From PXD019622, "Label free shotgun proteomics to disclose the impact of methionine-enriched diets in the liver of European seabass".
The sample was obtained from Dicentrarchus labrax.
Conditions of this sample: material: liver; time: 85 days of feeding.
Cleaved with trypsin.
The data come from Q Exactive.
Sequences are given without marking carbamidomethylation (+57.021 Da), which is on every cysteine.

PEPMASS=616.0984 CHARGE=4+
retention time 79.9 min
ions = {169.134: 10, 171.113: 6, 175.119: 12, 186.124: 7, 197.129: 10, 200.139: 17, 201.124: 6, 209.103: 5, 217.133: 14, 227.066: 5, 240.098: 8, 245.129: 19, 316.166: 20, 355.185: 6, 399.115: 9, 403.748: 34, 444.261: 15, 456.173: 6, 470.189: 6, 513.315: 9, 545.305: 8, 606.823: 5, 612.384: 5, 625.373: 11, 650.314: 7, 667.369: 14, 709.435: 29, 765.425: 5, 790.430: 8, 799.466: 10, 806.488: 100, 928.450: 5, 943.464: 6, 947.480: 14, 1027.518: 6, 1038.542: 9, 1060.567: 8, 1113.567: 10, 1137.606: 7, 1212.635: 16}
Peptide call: GKETGVHAYLGVPFAKPPVGPALR
Estimated probability: 0.90
Formula: C115H181N31O29 | Calculated monoisotopic mass: 2460.3641 Da | Explained intensity: 74% | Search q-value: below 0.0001 | Protein match: Carboxylesterase 2b (ces2b, A0A8P4GEB0) | Taxon: Dicentrarchus labrax | Observed mass: 2460.364 Da | Order not fixed by the main ion series: G1-K2, E3-H7, A8-Y9, L10-G11, P13-K16, G20-L23
Assigned peaks:
169.13	int VP-CO
171.11	int LG
175.12	y1
186.12	b2
197.13	int VP
200.14	int AK
209.10	int HA
217.13	int PF-CO
245.13	int PF
316.17	int PFA
355.19	b7^2
403.75	y8^2
444.26	int PFAK
513.32	y5
606.82	b12^2
612.38	y6
625.37	y12^2
709.44	y7
806.49	y8
943.46	b9
1038.54	b10-H2O
1113.57	b11
1212.64	b12